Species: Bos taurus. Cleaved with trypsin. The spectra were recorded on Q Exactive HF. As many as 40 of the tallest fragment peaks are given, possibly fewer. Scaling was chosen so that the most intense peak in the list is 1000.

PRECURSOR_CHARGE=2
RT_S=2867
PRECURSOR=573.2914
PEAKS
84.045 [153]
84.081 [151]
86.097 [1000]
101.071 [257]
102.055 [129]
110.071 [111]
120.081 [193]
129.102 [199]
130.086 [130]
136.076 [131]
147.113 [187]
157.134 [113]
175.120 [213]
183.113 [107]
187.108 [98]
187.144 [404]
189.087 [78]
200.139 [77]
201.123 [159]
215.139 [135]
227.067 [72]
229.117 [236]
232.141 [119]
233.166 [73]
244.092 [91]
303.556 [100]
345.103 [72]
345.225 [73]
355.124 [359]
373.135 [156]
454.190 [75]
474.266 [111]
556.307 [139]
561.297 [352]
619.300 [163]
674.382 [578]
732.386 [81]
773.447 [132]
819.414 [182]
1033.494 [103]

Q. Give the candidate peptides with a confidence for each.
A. EDQVLSLEGR (0.99)

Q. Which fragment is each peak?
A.
84.05,immonium E-18
86.10,immonium L/I
101.07,immonium Q
102.06,a1
175.12,y1
183.11,LS-18 internal
201.12,LS internal
227.07,b2-18
232.14,y2
244.09,DQ internal
355.12,b3-18
373.14,b3
454.19,b4-18
474.27,y4
561.30,y5
674.38,y6
773.45,y7

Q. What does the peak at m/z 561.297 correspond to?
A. The annotation at m/z 561.297 is y5, which stands for the last 5 residues (SLEGR), charge 1+.

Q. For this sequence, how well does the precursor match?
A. Since the calculated m/z is 573.2935, the error works out to -3.6 ppm.

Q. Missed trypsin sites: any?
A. No, none.

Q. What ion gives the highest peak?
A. m/z 86.097 is due to immonium L/I, that is, the immonium ion of leucine or isoleucine.